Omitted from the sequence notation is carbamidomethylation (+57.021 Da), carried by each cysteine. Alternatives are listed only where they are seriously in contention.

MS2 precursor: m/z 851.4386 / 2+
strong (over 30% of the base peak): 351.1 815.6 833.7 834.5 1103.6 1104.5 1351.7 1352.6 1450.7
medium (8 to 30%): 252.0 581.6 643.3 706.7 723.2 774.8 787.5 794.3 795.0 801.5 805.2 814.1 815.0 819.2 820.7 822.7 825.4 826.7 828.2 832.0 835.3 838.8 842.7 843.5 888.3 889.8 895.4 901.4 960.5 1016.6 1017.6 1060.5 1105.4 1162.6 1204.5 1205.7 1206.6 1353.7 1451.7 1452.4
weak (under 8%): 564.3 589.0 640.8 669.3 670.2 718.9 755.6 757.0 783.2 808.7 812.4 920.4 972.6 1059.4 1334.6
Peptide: NHVFTSGASGTNAAVIR, probability 0.99
PTMs: none; Matched intensity: 41%; Protein: Uncharacterized protein (KP509_13G094200, A0A8T2TI35); Organism: Ceratopteris richardii; Precursor neutral mass: 1700.863 Da; Residues whose order the peaks leave open: G7-A8, G10-T11, N12-R17
Peak annotations:
- b2, 252.0
- b3, 351.1
- y6, 643.3
- b6-17, 669.3
- y16^2, 794.3
- y8, 801.5
- parent-18^2, 842.7
- y9, 888.3
- b9, 901.4
- y11, 1016.6
- y11 isotope, 1017.6
- b11, 1059.4
- y12, 1103.6
- y12 isotope, 1104.5
- y13, 1204.5
- y14-17, 1334.6
- y14, 1351.7
- y14 isotope, 1352.6
- y15, 1450.7
- y15 isotope, 1451.7

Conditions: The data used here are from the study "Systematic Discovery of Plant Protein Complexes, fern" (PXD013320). This sample is of Ceratopteris richardii origin. Sample details: run type: fraction series; material: frond extract; extract: native extract, size exclusion chromatography. Protease for the digest: trypsin. Instrument = Orbitrap Fusion. The fragment scans are low resolution (about ±0.5 m/z).